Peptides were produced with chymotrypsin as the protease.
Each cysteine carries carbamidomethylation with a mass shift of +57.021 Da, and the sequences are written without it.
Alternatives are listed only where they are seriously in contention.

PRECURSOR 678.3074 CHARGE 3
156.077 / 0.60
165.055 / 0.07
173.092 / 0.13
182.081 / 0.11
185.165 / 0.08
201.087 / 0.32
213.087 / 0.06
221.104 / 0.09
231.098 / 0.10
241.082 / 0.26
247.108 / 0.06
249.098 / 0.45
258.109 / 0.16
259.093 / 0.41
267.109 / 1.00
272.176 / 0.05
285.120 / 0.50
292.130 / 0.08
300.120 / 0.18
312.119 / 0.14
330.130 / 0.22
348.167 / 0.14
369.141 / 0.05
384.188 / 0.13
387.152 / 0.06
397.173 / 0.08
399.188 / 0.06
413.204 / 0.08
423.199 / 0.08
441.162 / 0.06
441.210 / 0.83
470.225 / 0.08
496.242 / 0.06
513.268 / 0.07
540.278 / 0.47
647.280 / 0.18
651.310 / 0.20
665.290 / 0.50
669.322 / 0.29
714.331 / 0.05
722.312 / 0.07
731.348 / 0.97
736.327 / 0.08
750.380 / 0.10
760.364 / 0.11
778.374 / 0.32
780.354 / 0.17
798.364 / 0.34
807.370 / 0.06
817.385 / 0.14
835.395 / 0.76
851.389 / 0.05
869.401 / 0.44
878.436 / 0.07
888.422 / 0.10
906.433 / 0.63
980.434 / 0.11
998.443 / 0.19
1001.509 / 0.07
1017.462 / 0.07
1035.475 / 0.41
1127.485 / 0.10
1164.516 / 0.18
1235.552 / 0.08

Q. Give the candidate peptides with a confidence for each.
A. EHVPSDIGAEEAEEVGVEH (prob. 99%)

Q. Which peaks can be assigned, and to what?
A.
ion	m/z
y1	156.077
AE-CO internal	173.092
AE internal	201.087
EE-CO internal	231.098
EE-H2O internal	241.082
b2-H2O	249.098
GAE internal	258.109
EE internal	259.093
b2	267.109
y2	285.120
PSD internal	300.120
AEE-H2O internal	312.119
AEE internal	330.130
b3-H2O	348.167
y3	384.188
GAEE internal	387.152
VPSD internal	399.188
PSDI internal	413.204
y4-H2O	423.199
y4	441.210
PSDIG internal	470.225
y5	540.278
b6-H2O	647.280
y6-H2O	651.310
b6	665.290
y6	669.322
a7	750.380
b7-H2O	760.364
b7	778.374
y7-H2O	780.354
y7	798.364
b8-H2O	817.385
b8	835.395
y8-H2O	851.389
y8	869.401
a9	878.436
b9-H2O	888.422
b9	906.433
y9-H2O	980.434
y9	998.443
b10-H2O	1017.462
b10	1035.475
y10	1127.485
b11	1164.516
b12	1235.552

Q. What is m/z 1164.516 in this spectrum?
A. Ion: b11. m/z: 1164.516. Corresponds to the first 11 residues (EHVPSDIGAEE), charge 1+.

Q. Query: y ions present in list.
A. y1, y2, y3, y4, y5, y6, y7, y8, y9 and y10.

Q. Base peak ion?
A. The peak at m/z 267.109 belongs to b2, i.e. the first 2 residues (EH), charge 1+.